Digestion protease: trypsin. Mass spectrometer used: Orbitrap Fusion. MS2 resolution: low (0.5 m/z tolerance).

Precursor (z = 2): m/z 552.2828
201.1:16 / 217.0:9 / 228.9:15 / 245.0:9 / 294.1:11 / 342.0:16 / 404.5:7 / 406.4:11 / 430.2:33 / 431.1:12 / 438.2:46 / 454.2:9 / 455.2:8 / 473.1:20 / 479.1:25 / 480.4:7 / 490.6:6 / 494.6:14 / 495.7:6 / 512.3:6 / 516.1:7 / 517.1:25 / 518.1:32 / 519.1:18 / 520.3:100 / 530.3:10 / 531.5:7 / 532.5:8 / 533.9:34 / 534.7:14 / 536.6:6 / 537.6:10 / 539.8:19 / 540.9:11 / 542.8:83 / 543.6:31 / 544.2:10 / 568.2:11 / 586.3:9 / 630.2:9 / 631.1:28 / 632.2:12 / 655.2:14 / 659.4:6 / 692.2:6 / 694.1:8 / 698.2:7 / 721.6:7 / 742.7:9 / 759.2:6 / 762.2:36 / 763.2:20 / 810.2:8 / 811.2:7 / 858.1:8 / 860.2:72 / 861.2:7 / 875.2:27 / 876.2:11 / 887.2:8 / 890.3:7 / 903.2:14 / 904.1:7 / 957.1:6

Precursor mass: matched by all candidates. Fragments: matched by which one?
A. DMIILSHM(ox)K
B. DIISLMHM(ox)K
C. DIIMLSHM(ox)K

C, sequence DIIMLSHM(ox)K.

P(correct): 0.99
Annotation: 294.1 [y2] | 518.1 [y4] | 631.1 [y5] | 762.2 [y6] | 875.2 [y7] | 438.2 [y7(2+)] | 494.6 [y8(2+)] | 228.9 [b2] | 342.0 [b3] | 473.1 [b4] | 586.3 [b5] | 810.2 [b7] | 568.2 [b5-H2O] | 655.2 [b6-H2O] | 542.8 [precursor-H2O(2+)] | 632.2 [y5 iso1] | 763.2 [y6 iso1] | 876.2 [y7 iso1]